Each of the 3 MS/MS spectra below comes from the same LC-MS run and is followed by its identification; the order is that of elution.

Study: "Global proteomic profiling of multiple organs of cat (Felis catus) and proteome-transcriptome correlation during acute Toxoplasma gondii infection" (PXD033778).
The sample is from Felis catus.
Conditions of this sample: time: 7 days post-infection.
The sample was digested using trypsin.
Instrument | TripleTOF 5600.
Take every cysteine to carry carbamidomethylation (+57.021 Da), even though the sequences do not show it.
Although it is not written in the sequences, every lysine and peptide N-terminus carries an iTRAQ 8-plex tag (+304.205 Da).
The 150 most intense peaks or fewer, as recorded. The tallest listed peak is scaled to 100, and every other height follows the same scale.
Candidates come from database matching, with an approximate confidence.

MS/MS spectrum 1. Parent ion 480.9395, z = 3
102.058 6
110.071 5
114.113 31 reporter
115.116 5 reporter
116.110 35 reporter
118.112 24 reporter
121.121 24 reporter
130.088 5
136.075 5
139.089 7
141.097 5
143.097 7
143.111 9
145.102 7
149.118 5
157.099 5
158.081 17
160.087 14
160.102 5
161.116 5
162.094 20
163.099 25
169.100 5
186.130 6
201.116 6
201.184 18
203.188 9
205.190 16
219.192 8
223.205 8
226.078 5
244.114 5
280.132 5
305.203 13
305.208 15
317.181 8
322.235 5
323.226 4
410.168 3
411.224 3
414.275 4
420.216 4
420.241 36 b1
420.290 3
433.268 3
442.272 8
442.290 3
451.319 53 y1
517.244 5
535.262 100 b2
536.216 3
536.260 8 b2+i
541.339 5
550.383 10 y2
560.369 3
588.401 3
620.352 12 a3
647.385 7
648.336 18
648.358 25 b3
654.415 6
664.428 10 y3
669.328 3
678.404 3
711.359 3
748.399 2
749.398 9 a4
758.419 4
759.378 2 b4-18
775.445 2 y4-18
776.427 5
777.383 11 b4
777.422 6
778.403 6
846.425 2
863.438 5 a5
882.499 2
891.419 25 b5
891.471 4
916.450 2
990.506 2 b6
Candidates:
  DDLENVK, probability 99%
Calculated mass: 1439.8081 Da; Precursor mass error: -7.9 ppm; Backbone bonds with an ion: 6 of 6; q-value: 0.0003; Protein's organism: Felis catus

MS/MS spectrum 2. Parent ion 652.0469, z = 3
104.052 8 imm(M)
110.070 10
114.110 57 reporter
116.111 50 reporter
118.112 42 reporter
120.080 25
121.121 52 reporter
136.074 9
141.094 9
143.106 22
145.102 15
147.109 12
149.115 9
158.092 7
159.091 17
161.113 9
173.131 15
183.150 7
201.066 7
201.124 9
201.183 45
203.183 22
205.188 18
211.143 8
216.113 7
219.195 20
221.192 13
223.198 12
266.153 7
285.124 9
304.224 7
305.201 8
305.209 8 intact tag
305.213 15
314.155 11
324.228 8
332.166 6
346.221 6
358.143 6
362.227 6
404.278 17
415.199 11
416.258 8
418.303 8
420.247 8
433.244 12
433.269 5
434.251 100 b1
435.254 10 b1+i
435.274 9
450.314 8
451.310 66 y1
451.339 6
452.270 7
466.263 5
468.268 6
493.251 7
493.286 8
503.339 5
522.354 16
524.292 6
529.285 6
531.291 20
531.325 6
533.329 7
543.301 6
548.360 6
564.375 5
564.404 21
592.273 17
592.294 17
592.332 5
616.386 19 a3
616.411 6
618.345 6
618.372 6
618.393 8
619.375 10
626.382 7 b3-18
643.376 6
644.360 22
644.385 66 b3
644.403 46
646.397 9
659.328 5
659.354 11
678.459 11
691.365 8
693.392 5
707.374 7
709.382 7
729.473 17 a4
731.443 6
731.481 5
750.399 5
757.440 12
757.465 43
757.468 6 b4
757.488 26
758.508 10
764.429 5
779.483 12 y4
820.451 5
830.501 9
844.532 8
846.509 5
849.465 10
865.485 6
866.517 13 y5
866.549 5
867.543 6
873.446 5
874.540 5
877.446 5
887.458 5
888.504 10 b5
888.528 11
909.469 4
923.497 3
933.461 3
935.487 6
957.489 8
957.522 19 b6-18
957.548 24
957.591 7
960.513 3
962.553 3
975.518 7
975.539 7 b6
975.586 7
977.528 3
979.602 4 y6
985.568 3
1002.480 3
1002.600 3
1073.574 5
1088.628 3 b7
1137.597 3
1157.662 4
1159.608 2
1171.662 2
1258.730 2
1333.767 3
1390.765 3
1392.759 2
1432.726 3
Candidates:
  EPLLMSISTNLK, probability 99%
Calculated mass: 1953.1430 Da; Precursor mass error: -12.3 ppm; Backbone bonds with an ion: 8 of 11; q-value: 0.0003; Protein's organism: Felis catus

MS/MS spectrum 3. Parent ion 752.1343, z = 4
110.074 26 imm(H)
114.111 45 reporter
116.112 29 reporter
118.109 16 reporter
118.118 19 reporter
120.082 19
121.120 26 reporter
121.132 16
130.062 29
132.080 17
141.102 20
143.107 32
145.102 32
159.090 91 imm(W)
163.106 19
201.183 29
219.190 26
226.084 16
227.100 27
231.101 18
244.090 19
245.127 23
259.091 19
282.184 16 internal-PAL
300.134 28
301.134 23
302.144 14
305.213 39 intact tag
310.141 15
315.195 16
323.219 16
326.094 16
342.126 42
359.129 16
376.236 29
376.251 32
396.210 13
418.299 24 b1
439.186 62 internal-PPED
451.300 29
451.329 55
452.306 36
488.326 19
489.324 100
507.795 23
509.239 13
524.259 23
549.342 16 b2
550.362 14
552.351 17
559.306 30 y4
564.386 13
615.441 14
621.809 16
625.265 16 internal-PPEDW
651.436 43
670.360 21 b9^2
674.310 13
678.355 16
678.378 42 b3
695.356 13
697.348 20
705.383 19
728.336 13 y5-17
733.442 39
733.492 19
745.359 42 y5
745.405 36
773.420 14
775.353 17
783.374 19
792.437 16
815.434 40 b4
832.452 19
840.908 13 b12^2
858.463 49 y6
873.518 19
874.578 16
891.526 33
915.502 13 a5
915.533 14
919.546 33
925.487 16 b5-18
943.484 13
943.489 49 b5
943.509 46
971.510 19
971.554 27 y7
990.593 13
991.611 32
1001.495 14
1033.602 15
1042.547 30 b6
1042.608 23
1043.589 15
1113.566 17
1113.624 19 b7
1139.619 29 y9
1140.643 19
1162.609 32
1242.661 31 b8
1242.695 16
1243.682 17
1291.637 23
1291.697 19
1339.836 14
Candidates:
  LMEHQVAEPPEDWPALIWQQQR, probability 99%
Calculated mass: 3004.5172 Da; Precursor mass error: -3.0 ppm; Backbone bonds with an ion: 15 of 21; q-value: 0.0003; Protein's organism: Felis catus